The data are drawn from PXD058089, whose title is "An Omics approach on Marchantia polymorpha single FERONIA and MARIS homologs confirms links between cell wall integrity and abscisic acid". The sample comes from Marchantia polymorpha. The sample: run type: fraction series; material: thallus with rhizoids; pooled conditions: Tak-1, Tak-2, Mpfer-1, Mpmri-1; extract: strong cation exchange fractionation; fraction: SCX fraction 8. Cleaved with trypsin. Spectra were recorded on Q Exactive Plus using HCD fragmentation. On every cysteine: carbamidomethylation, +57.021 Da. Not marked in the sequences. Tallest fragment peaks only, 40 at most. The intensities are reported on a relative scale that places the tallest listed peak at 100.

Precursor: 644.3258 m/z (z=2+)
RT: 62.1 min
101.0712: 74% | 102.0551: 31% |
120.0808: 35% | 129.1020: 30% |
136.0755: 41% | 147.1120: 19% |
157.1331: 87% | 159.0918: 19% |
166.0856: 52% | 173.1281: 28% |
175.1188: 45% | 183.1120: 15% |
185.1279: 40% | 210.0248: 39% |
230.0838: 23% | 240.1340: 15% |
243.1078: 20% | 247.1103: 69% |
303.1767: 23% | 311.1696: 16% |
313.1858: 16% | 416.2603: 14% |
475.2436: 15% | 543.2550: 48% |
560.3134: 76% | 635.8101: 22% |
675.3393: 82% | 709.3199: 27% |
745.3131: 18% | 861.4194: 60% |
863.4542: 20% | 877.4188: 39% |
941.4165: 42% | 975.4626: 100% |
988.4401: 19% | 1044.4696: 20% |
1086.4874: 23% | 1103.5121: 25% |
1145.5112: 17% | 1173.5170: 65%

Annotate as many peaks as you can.
175.1188 is y1 +R | 303.1767 is y3 +GA | 416.2603 is y4 +L | 560.3134 is y6 +GS | 675.3393 is y7 +D | 861.4194 is y8 +W | 975.4626 is y9 +N | 1103.5121 is y10 +Q | 185.1279 is b2 +AL | 313.1858 is b3 +Q | 1086.4874 is y10-NH3 | 543.2550 is y10-H2O 2+ | 157.1331 is a2 | 635.8101 is precursor-NH3 2+ | 243.1078 is int(QN) | 101.0712 is imm Q | 159.0918 is imm W

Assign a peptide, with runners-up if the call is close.
ALQNWDGSLGAR
Confidence: confident, 99%
Next best: n/a

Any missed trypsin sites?
Missed cleavages: none.

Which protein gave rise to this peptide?
Smr domain-containing protein (Mp_1g08510, A0AAF6AMY9), residues 195 to 206 (shared; other genes: 1).

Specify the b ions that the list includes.
b2 and b3.

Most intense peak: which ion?
For m/z 975.4626, the assignment is y9: the last 9 residues (NWDGSLGAR), charge 1+.